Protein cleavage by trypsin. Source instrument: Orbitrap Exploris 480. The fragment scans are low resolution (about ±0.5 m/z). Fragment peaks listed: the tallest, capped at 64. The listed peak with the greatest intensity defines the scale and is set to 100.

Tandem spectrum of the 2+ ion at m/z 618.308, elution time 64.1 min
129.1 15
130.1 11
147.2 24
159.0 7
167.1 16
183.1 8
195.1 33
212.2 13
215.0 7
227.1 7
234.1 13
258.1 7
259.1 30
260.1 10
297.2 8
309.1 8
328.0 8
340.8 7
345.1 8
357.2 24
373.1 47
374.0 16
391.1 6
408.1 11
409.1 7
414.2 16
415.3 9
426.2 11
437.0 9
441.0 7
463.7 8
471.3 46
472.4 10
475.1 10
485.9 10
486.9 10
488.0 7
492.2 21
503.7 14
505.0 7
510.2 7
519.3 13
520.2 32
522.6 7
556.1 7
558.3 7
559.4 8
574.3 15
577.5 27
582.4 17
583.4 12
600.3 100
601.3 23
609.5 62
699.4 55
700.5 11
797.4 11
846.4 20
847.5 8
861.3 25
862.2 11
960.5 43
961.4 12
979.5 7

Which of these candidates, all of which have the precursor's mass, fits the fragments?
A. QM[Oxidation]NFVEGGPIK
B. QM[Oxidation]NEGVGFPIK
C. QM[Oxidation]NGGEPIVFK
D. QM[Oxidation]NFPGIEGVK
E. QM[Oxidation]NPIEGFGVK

A.

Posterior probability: 0.99
Annotation: {"y1": 147.2, "y2": 260.1, "y3": 357.2, "y4": 414.2, "y5": 471.3, "y6": 600.3, "y7": 699.4, "y8": 846.4, "y9": 960.5, "y1-H2O": 129.1, "b2-H2O": 258.1, "b2-NH3": 259.1, "b3-NH3": 373.1, "b4-H2O": 519.3, "b4-NH3": 520.2, "b8-H2O": 861.3, "prec-H2O(2+)": 609.5, "b3-NH3+i": 374.0, "y5+i": 472.4, "y6+i": 601.3, "y7+i": 700.5, "y8+i": 847.5, "b8-H2O+i": 862.2, "y9+i": 961.4}